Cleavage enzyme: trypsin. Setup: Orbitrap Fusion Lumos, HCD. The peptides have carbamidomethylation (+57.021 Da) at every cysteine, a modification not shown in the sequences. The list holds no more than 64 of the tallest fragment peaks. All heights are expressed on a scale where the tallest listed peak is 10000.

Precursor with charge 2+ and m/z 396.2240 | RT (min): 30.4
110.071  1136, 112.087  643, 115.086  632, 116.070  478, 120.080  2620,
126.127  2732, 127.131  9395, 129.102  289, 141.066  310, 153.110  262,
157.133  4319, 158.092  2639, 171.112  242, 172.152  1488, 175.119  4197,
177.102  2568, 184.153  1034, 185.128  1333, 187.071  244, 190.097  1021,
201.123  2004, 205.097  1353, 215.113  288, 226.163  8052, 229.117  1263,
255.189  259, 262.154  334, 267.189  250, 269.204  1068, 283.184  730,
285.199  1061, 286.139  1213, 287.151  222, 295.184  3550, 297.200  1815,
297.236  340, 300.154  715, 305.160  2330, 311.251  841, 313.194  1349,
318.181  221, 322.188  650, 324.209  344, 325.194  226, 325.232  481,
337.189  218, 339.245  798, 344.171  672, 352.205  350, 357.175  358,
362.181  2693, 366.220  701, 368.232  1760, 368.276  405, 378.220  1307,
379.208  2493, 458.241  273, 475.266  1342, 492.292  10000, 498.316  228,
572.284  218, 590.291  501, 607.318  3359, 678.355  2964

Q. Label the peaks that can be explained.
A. {"y1 +R": 175.119, "y2 +F": 322.188, "y3 +G": 379.208, "y4 +L": 492.292, "y5 +D": 607.318, "y6 +A": 678.355, "b2 +LA": 185.128, "b3 +D": 300.154, "y1-NH3": 158.092, "y2-NH3": 305.160, "y3-NH3": 362.181, "y4-NH3": 475.266, "y5-NH3": 590.291, "a2": 157.133, "internal LG": 171.112, "internal GF-CO": 177.102, "internal AD": 187.071, "internal DL-CO": 201.123, "internal GF": 205.097, "internal DL": 229.117, "internal DLG": 286.139, "internal LGF": 318.181, "internal ADLG": 357.175, "immonium R-NH3": 112.087, "immonium F": 120.080}

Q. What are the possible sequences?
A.
#1 LADLGFR	very high

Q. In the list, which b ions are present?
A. b2 and b3.